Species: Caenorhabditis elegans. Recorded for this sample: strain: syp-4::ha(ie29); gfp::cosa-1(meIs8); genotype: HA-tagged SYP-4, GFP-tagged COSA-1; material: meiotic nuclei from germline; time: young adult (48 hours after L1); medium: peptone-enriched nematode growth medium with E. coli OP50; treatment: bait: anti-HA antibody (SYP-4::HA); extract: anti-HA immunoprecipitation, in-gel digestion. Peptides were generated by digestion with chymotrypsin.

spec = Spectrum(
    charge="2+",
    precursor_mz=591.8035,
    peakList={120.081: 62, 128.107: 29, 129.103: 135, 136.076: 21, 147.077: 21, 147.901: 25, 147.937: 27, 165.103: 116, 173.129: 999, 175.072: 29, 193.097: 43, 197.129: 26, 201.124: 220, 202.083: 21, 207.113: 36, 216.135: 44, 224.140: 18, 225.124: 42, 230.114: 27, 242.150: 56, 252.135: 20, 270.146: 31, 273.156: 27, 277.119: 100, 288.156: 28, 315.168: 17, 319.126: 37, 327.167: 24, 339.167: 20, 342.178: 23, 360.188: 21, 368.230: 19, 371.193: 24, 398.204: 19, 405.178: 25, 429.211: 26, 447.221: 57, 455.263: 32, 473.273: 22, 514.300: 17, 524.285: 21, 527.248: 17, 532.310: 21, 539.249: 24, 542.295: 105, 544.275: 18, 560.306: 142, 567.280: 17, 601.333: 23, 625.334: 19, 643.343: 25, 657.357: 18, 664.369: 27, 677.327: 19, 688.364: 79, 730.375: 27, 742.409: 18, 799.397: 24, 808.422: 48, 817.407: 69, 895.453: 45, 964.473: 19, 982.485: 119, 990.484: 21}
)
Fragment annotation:
m/z 664.369: y5
m/z 808.422: y7
m/z 895.453: y8
m/z 982.485: y9
m/z 201.124: b2
m/z 288.156: b3
m/z 277.119: y2-H2O
m/z 405.178: y3-H2O
m/z 964.473: y9-H2O
m/z 270.146: b3-H2O
m/z 315.168: b7-H2O++
m/z 742.409: b8-H2O
m/z 173.129: a2
m/z 147.077: SS-CO internal
m/z 175.072: SS internal
m/z 216.135: SK internal
m/z 242.150: LQ internal
m/z 273.156: GSK internal
m/z 319.126: SSGS internal
m/z 360.188: SGSK internal
m/z 371.193: LQE internal
m/z 120.081: imm(F)
Best hit: SISSGSKLQEF
Reliability: very likely, 90%
Formula: C51H83N13O19 | Calculated mass: 1181.5928 Da | Precursor error: -0.3 ppm | Intensity explained: 57% | Protein: Elongation factor Ts, mitochondrial (tsfm-1, Q20819) | Species: Caenorhabditis elegans | Observed mass: 1181.592 Da | Peptide ends: one end was not made by the enzyme | Order taken from the database: S1-I2, G5-S6, K7-F11